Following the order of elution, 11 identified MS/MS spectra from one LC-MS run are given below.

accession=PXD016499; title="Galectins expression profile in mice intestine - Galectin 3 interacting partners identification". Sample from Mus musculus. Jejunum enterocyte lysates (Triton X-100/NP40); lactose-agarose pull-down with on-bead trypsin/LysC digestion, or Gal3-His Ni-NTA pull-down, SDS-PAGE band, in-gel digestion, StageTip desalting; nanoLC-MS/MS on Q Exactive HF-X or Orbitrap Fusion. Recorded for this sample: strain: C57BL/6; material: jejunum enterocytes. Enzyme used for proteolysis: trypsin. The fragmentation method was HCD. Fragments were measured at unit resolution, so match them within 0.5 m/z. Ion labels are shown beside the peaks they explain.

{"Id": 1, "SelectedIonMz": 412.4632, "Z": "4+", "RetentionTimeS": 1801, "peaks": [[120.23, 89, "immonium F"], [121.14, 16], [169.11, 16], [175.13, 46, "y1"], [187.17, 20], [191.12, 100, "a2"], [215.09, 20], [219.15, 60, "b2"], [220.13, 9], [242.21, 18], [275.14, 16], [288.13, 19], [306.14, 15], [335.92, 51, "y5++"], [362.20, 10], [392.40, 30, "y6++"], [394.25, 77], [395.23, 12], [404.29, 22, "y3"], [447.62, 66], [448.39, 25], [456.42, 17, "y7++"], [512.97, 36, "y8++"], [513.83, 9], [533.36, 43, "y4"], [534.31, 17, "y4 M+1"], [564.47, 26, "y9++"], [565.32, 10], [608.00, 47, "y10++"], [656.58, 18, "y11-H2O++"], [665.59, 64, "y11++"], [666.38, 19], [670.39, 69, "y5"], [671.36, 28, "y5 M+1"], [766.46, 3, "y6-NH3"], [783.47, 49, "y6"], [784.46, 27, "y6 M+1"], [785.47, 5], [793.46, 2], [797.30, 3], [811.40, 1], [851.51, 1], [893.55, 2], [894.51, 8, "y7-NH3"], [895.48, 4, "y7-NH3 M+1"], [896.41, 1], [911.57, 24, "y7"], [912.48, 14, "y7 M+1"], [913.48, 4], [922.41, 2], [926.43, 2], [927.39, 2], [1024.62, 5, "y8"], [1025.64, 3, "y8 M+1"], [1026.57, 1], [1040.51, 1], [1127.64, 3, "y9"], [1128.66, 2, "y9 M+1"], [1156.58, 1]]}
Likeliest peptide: AFVDSCLQLHETKR
Match probability: 90%

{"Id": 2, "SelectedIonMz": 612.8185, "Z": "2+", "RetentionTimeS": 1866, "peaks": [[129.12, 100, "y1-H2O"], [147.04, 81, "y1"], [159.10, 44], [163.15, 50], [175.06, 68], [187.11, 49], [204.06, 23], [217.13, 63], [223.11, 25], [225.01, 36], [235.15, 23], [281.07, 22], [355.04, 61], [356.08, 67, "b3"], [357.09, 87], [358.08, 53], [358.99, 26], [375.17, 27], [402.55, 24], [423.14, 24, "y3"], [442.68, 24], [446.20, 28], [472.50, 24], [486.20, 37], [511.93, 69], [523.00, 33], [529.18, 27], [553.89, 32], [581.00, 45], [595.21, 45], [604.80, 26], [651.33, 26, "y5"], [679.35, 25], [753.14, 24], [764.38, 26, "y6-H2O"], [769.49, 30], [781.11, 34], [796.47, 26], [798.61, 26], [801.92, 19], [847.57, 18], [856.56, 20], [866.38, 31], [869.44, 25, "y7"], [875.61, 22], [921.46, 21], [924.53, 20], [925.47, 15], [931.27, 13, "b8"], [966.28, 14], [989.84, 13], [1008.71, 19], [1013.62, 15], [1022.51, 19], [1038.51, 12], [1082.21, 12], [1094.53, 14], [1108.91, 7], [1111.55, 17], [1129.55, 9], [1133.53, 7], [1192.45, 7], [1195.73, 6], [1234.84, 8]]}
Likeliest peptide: KVQSMVEEFK
Match probability: 90%

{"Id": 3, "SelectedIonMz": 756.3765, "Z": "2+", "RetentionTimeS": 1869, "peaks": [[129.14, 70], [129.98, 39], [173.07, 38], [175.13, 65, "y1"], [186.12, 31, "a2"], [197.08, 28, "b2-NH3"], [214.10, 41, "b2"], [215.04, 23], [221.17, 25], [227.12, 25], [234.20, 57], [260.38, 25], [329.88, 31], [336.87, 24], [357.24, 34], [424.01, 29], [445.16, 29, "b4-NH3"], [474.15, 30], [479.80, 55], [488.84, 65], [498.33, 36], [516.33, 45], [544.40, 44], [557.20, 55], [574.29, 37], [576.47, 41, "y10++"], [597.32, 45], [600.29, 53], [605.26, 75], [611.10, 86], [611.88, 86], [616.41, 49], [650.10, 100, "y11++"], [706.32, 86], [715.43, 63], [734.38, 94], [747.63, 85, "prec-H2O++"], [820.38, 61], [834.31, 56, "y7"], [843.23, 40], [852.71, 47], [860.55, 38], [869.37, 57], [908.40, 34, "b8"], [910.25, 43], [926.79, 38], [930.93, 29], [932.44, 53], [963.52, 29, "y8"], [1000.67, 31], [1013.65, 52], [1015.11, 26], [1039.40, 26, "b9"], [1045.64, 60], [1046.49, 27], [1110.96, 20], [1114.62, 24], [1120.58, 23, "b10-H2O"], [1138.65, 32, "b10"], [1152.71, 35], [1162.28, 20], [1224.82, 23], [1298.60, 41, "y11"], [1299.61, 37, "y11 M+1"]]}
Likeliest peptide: GRFTSEMVMVQAR
Match probability: 99%

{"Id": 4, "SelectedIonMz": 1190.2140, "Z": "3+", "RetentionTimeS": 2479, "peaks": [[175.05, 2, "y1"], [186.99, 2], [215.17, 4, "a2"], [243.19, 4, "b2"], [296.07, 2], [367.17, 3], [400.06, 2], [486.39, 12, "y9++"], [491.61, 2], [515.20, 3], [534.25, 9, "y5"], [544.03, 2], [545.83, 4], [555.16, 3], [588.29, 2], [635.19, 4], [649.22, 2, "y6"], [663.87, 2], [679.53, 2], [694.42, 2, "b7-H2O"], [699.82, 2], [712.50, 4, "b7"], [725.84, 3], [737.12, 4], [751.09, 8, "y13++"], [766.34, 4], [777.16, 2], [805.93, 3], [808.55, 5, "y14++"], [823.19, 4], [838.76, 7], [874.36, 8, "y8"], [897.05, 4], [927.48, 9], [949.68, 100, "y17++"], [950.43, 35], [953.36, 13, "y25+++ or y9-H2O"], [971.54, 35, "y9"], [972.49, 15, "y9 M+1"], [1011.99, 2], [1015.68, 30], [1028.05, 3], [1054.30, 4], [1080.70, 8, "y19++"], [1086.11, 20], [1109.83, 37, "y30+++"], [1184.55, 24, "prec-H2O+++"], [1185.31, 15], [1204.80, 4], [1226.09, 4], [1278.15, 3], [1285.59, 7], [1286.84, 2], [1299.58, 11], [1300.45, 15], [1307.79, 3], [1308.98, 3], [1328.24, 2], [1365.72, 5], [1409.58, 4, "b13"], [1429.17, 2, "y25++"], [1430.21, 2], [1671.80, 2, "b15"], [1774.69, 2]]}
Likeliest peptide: LEAPDADELPRSDFDPGQDTYQHPPKDSSGQR
Match probability: 90%

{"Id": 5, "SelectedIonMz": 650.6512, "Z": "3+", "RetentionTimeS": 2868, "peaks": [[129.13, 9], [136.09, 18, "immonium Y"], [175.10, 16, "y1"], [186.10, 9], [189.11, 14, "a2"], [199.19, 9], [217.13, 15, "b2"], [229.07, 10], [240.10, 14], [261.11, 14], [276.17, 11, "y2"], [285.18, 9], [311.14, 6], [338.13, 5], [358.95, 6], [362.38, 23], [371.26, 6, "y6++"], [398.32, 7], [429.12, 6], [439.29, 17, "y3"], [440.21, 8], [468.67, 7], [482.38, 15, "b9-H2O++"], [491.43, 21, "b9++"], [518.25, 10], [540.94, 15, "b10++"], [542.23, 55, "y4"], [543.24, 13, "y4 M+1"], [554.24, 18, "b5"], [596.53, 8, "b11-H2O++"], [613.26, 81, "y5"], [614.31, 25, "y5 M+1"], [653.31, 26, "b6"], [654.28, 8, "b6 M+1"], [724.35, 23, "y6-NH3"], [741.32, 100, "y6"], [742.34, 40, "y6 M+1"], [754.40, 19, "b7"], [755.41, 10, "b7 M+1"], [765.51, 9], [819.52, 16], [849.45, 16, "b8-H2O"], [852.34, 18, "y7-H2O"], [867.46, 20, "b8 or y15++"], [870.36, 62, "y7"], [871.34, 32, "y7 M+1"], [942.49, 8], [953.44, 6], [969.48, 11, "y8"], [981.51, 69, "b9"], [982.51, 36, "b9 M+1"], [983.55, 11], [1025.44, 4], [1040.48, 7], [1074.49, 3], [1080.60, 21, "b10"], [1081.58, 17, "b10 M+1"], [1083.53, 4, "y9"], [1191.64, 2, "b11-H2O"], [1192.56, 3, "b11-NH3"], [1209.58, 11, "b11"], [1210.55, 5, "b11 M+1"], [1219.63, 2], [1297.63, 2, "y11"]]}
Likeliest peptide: SESIHVTLNVEQACYTR
Match probability: 90%

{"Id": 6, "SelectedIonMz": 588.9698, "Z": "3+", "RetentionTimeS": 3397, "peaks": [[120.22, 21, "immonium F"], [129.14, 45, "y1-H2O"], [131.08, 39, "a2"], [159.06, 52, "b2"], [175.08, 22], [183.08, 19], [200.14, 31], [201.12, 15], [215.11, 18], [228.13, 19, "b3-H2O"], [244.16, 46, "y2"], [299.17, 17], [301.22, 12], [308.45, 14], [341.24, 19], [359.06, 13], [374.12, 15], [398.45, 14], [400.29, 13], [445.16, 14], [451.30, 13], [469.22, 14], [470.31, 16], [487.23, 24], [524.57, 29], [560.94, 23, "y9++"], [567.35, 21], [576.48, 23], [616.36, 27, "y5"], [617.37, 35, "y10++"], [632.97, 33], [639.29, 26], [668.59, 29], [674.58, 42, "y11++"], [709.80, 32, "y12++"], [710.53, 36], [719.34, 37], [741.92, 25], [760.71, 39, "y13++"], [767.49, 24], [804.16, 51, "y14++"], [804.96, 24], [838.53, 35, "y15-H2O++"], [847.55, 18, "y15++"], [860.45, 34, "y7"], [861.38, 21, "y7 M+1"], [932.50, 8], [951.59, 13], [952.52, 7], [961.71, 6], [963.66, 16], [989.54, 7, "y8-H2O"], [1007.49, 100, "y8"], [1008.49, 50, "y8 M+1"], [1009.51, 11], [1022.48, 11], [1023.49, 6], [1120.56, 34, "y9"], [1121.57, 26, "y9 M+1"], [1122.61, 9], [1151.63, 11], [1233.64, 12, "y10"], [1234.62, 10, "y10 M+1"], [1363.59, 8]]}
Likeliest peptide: ASSTANLIFEDCRIPK
Match probability: 90%

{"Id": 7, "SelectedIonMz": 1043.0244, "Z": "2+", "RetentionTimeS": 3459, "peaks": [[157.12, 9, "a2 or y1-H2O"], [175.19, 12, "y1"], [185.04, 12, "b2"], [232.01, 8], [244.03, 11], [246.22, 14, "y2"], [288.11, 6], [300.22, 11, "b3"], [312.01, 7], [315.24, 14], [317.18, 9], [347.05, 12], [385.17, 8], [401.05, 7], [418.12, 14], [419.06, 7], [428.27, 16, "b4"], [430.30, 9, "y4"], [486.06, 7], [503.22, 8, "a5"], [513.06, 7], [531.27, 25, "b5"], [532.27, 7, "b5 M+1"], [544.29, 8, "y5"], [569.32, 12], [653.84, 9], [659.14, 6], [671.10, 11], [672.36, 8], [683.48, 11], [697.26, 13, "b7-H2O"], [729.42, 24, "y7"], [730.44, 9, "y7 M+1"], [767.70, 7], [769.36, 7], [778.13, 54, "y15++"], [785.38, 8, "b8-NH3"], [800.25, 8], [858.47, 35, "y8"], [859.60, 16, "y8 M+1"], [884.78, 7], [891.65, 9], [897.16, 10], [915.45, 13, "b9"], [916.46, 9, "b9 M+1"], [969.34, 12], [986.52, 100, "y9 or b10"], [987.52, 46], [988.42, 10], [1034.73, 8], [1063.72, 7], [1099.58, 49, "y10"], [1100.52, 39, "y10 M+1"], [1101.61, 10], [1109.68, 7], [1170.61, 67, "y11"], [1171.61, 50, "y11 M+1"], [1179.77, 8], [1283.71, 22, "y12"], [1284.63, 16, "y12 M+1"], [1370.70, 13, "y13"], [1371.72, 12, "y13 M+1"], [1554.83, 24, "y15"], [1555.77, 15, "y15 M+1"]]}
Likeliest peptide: IADQCPSSLAIQENANALAR
Match probability: 90%

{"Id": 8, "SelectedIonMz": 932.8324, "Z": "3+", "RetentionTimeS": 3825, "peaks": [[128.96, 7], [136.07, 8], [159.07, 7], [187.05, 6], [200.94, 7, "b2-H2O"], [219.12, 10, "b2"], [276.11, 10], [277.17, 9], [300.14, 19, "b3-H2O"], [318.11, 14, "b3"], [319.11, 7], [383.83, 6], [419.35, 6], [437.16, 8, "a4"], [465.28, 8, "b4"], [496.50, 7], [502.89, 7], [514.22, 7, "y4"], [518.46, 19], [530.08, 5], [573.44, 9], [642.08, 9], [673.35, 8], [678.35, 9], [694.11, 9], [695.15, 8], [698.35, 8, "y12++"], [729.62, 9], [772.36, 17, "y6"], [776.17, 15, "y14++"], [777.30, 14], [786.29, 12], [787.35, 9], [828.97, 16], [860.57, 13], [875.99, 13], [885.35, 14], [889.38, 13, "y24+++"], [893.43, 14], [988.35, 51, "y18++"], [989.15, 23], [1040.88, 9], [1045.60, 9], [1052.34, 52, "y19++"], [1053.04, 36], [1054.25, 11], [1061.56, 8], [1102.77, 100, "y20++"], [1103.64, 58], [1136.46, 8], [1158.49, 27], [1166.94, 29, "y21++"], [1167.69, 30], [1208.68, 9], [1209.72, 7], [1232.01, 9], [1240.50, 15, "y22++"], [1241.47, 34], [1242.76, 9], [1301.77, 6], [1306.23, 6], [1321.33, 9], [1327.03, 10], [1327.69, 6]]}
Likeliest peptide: MSVFQTQLPTLGVGALKPREEPNQR
Match probability: 90%

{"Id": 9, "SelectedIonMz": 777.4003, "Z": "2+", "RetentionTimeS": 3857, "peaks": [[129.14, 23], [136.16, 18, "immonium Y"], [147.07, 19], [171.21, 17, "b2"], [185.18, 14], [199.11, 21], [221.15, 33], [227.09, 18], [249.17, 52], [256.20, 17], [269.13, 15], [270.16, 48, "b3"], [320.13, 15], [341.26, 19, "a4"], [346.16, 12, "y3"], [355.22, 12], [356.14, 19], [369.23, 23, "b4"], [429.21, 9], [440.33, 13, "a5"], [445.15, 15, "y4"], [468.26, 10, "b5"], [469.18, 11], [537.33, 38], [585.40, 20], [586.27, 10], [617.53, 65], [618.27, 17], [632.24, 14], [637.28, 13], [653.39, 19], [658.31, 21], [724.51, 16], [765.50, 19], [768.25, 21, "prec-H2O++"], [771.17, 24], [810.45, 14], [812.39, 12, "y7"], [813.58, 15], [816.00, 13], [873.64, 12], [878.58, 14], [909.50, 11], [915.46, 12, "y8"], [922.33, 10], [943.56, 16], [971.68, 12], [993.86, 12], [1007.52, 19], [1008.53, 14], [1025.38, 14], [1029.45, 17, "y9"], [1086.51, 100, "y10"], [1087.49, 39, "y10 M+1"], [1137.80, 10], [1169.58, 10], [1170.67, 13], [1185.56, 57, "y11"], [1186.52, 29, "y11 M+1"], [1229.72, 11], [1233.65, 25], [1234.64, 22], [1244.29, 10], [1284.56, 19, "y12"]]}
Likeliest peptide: IGVVVGNCYGFVGNR
Match probability: 90%

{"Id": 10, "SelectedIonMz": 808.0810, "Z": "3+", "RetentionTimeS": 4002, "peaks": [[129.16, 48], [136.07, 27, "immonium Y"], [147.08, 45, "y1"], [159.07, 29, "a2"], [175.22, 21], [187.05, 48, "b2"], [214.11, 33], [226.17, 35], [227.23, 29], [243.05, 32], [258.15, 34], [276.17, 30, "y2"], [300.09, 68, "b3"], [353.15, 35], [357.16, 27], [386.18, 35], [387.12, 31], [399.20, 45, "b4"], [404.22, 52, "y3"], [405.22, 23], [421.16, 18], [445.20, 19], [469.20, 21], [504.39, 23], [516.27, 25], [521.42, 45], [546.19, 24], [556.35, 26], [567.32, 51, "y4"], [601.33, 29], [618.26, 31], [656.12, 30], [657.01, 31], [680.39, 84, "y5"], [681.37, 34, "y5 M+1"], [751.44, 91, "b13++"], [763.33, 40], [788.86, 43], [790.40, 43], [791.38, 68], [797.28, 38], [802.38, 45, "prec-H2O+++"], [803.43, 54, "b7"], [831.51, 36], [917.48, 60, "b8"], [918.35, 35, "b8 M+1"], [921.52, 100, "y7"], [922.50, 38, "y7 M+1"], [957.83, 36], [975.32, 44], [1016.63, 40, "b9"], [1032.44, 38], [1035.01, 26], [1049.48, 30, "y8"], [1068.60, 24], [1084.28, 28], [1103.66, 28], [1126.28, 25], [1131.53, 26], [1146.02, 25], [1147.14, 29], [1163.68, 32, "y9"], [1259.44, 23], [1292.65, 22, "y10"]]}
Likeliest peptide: DALVKEFNVNENQLQLYQEK
Match probability: 99%

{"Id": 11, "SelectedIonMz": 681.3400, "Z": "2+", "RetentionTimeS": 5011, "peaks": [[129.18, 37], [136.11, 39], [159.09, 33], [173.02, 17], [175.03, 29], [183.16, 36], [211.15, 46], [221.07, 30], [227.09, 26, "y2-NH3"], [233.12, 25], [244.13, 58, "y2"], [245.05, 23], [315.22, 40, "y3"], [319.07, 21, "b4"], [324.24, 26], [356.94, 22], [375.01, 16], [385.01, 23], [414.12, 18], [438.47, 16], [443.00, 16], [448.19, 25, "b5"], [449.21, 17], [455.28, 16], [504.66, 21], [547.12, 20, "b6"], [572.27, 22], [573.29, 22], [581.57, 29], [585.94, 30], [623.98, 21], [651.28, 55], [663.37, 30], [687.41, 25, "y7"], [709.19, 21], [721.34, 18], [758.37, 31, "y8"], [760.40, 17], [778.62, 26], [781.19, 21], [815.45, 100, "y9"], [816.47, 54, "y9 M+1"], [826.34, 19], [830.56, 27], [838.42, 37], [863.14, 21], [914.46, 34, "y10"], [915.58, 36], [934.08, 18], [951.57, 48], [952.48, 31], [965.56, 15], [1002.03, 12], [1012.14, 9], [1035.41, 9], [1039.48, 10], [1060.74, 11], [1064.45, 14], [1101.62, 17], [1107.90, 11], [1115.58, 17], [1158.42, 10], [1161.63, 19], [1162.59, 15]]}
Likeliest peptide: CTGGEVGATSALAPK
Match probability: 90%